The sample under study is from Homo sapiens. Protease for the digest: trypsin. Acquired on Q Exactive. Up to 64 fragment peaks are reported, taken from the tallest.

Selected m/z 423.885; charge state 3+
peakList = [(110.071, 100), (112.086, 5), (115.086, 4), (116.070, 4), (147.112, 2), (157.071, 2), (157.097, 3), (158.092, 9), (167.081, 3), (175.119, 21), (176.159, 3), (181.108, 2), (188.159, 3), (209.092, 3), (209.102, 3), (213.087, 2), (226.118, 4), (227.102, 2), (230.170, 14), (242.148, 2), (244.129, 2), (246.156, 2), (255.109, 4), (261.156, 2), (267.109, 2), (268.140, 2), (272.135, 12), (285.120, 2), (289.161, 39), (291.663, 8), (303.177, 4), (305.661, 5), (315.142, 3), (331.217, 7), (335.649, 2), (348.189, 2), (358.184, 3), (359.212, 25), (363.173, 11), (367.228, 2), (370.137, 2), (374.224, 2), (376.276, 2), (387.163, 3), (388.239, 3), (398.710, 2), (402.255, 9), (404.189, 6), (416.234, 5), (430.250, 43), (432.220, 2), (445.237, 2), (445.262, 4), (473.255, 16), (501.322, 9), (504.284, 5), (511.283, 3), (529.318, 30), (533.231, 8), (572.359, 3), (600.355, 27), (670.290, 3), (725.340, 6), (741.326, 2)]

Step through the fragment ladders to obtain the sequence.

The 3+ precursor at m/z 423.885 corresponds to a neutral mass of 1268.633 Da.

y ions in order from the C-terminus, measured from water plus a proton (19.018):
y1 175.119: +156.101 = R
y2 289.161: +114.042 = N
y3 404.189: +115.028 = maybe D
y4 533.231: +129.042 = E
y5 670.290: +137.059 = H
y6 741.326: +71.036 = A
The last y ion falls 528.31 short of MH+, which corresponds to a gap, perhaps L/I + W, after taking off the terminal +229.16

b series, reading in from the N-terminus, initial value a proton (1.007):
b1 359.212: +358.205 = E with the terminal +229.16
b2 430.250: +71.038 = A
b3 529.318: +99.068 = V
b4 600.355: +71.037 = A

Partial sequence: (+229.16)-EAVAHE[115.028]NR.

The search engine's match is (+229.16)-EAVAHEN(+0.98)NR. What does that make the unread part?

115.028 = N(+0.98) (calculated 115.027)
The peptide's calculated mass is 1268.631 Da.

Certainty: confident, 99%
Fragment ions: 110.071 = Imm-H | 112.086 = Imm-R-NH3 | 158.092 = y1-NH3 | 175.119 = y1 | 181.108 = internal AH-CO | 209.102 = internal AH | 230.170 = whole tag | 242.148 = internal AVA | 267.109 = internal HE | 272.135 = y2-NH3 | 289.161 = y2 | 331.217 = a1 | 335.649 = y5 2+ | 359.212 = b1 | 387.163 = y3-NH3 | 402.255 = a2 | 404.189 = y3 | 430.250 = b2 | 501.322 = a3 | 529.318 = b3 | 533.231 = y4 | 572.359 = a4 | 600.355 = b4 | 670.290 = y5 | 741.326 = y6